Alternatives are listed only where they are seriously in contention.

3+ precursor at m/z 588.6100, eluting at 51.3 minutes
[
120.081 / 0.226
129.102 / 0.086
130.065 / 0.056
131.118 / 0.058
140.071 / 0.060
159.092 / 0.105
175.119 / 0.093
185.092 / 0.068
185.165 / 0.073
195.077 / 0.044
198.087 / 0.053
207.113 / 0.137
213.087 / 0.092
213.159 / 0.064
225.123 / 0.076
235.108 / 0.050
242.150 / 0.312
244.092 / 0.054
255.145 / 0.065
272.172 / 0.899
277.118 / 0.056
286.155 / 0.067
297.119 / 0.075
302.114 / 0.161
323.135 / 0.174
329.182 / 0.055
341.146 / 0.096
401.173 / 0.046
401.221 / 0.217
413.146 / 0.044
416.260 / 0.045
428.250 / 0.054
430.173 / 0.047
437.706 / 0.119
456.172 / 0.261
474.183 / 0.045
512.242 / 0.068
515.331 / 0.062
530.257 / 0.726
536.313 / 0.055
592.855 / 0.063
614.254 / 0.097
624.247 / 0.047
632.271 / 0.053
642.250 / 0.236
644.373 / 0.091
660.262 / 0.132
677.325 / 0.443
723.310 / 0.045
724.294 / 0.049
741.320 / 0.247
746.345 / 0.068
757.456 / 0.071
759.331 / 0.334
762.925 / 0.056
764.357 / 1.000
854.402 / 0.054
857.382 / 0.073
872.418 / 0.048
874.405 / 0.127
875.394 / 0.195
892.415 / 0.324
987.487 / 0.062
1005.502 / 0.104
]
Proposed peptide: Q[+0.9840]TQDWVLQSFEEPR
Estimated confidence: fairly confident
Not ruled out: QTQ[+0.9840]DWVLQSFEEPR [doubtful]
PTMs: deamidation on Q1 | Monoisotopic mass: 1762.8162 Da | Error: -4.6 ppm | Intensity explained: 80% | Protein match: Cingulin (CGN, Q9P2M7)
Explained peaks under the best match: immonium F at 120.08 | immonium W at 159.09 | y1+ at 175.12 | internal VL-CO at 185.17 | internal SF-CO at 207.11 | b2-H2O+ at 213.09 | internal VL at 213.16 | internal SF at 235.11 | internal LQ at 242.15 | internal QD at 244.09 | y2-NH3+ at 255.15 | y2+ at 272.17 | internal FE at 277.12 | internal WV at 286.16 | internal DW at 302.11 | internal LQS at 329.18 | b3-H2O+ at 341.15 | internal VLQS at 428.25 | internal QDW at 430.17 | y7-H2O++ at 437.71 | b4-H2O+ at 456.17 | b4+ at 474.18 | y4-H2O+ at 512.24 | y4+ at 530.26 | a5+ at 632.27 | b5-H2O+ at 642.25 | b5+ at 660.26 | y5+ at 677.33 | b6-H2O+ at 741.32 | y6-H2O+ at 746.35 | b6+ at 759.33 | y6+ at 764.36 | b7-H2O+ at 854.40 | b7+ at 872.42 | y7-H2O+ at 874.41 | y7-NH3+ at 875.39 | y7+ at 892.42 | y8-H2O+ at 987.49 | y8+ at 1005.50

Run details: The sample is from Homo sapiens. Digest: trypsin. Precursors were fragmented using HCD.